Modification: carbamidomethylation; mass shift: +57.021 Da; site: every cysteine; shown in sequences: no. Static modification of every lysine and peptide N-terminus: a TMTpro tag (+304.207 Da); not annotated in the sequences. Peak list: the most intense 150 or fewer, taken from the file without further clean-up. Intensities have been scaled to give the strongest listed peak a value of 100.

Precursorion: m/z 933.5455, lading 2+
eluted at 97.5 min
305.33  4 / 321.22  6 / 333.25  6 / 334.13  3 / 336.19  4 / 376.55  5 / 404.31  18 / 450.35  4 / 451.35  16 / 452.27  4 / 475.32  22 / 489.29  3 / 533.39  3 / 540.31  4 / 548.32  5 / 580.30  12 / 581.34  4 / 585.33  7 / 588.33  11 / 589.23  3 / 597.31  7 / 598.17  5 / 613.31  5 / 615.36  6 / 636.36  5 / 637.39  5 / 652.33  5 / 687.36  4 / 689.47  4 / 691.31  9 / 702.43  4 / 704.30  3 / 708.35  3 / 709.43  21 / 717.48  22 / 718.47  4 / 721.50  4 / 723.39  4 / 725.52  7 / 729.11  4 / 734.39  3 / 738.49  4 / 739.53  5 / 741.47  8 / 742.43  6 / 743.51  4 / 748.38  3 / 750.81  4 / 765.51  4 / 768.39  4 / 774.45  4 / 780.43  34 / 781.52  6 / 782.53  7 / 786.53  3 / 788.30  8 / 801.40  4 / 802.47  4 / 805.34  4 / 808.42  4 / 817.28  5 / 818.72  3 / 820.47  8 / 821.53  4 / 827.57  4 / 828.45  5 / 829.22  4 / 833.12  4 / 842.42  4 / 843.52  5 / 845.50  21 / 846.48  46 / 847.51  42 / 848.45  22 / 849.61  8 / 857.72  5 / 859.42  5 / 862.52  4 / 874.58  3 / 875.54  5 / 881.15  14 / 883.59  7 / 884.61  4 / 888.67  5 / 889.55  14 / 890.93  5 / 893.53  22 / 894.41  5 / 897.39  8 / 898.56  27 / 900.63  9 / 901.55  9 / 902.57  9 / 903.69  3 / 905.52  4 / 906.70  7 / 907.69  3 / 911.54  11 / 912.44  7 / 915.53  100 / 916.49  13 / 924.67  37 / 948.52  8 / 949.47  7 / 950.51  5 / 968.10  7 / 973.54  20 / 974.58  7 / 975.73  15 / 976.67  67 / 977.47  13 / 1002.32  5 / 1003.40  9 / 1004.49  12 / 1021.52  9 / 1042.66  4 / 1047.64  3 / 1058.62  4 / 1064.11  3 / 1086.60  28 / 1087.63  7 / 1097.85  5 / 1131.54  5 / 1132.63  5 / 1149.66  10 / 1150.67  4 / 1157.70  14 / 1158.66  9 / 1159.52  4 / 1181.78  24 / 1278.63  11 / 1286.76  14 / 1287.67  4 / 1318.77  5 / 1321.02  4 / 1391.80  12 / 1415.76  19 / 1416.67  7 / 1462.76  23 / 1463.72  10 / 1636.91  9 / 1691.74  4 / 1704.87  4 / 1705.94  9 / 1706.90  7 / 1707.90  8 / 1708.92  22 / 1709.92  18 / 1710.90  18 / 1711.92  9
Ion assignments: 451.35 y1, 580.30 y2, 709.43 y3, 780.43 y4, 893.53 y5, 1021.52 y6, 1149.66 y7, 1278.63 y8, 1391.80 y9, 1462.76 y10, 404.31 b1, 475.32 b2, 588.33 b3, 717.48 b4, 845.50 b5, 973.54 b6, 1086.60 b7, 1157.70 b8, 1286.76 b9, 1415.76 b10, 691.31 y3-H2O, 875.54 y5-H2O, 1004.49 y6-NH3, 827.57 b5-H2O, 828.45 b5-NH3, 689.47 a4, 1058.62 a7, 924.67 parent-H2O²⁺, 452.27 y1 M+1, 581.34 y2 M+1, 589.23 b3 M+1, 718.47 b4 M+1, 781.52 y4 M+1, 894.41 y5 M+1, 974.58 b6 M+1, 1087.63 b7 M+1, 1150.67 y7 M+1, 1158.66 b8 M+1, 1287.67 b9 M+1, 1416.67 b10 M+1, 1463.72 y10 M+1
Candidates:
#1 VALEQQLAEEK 99%
Modified residues: only the fixed ones
Mass error: +0.5 ppm
Matched intensity: 35%
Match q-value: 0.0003
Protein match: E3 ubiquitin-protein ligase RNF10 (RNF10, Q8N5U6)
Position in protein: 350-360
Observed mass: 1865.076 Da
Residues whose order the peaks leave open: none

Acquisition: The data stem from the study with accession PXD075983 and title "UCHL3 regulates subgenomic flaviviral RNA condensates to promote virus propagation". The sample derives from Homo sapiens. Biotin-labelled proteins captured on streptavidin magnetic beads, eluted by boiling, digested, TMT labelled, peptides fractionated; LC-MS/MS on Q Exactive Orbitrap. The sample: strain: HEK293; material: streptavidin pulldown of cell lysate; extract: biotinylated proteins (BASU proximity labelling, streptavidin enrichment); mixed conditions: ZIKV sfRNA-BoxB or control RNA motif, Zika virus or mock infection. Digestion of the proteins employed trypsin. Fragmentation: CID; instrument: Q Exactive HF. Fragment masses are of low resolution, good to about 0.5 m/z.